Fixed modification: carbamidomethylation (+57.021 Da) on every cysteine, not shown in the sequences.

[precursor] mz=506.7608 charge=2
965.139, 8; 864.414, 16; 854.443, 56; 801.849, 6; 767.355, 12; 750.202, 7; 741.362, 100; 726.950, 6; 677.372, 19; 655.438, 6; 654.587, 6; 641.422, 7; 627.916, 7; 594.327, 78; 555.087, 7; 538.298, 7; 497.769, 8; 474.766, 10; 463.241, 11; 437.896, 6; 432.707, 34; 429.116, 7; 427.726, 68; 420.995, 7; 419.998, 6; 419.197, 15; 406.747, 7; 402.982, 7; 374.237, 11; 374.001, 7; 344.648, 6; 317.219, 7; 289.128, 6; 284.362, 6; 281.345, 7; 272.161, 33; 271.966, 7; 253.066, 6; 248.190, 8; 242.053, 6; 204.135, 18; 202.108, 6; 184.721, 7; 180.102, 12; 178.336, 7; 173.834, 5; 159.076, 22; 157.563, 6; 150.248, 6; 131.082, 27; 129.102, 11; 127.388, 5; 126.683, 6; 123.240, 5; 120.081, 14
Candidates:
  SALM[Oxidation]GYGLGK: 0.99
Modified residues: oxidation on M4 | Chemical formula: C44H73N11O14S | Theoretical neutral mass: 1011.5059 Da | Precursor error: +1.1 ppm | Share of listed intensity explained: 57% | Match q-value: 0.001 | From protein: Dihydroxy-acid dehydratase, mitochondrial (ILV3, P39522) | Location: 480-489 | Species: Saccharomyces cerevisiae | Precursor neutral mass: 1011.507 Da | Cleavage: one end was not made by the enzyme
Peaks accounted for: y1-H2O 129.102, a2 131.082, b2 159.076, y2 204.135, b3 272.161, y3 317.219, y4 374.237, b4 419.197, y8++ 427.726, y9++ 463.241, y6 594.327, y7 741.362, y8 854.443

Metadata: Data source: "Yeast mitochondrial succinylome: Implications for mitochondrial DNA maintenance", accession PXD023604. The sample material stems from Saccharomyces cerevisiae. The sample: material: mitochondria (mitoplasts); genotype: wild type; extract: anti-succinyllysine enrichment. The digest was prepared with trypsin. Fragmentation: HCD; instrument: LTQ Orbitrap Elite.